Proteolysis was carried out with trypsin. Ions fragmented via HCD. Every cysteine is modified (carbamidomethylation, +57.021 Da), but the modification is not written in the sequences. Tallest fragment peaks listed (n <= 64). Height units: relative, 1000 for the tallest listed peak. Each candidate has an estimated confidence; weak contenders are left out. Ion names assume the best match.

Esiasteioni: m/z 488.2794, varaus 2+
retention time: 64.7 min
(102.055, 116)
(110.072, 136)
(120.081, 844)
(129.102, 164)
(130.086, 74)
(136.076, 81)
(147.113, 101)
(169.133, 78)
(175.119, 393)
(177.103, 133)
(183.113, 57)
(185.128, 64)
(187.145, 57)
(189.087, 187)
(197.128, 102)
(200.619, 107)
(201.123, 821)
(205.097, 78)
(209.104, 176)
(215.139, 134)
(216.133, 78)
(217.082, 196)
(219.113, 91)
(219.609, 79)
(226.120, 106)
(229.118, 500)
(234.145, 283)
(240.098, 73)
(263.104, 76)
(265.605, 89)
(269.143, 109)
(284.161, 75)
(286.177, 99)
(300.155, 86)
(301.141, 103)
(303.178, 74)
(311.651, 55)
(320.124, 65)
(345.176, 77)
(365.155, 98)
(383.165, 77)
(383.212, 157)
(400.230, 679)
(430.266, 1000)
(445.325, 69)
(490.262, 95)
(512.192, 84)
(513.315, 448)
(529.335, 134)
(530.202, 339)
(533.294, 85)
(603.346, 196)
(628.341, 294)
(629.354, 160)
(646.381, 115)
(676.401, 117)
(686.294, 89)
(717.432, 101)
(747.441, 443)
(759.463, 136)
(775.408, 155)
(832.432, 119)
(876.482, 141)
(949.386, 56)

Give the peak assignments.
147.113 y1+, 234.145 y2+, 430.266 y4+, 529.335 y5+, 676.401 y6+, 747.441 y7+, 876.482 y8+, 229.118 b2+, 300.155 b3+, 129.102 y1-H2O+, 130.086 y1-NH3+, 216.133 y2-H2O+, 201.123 a2+, 284.161 internal-PVS, 102.055 imm. E, 120.081 imm. F

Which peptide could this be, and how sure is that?
  VEAFVPVSK, very high

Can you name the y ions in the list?
y1, y2, y4, y5, y6, y7 and y8.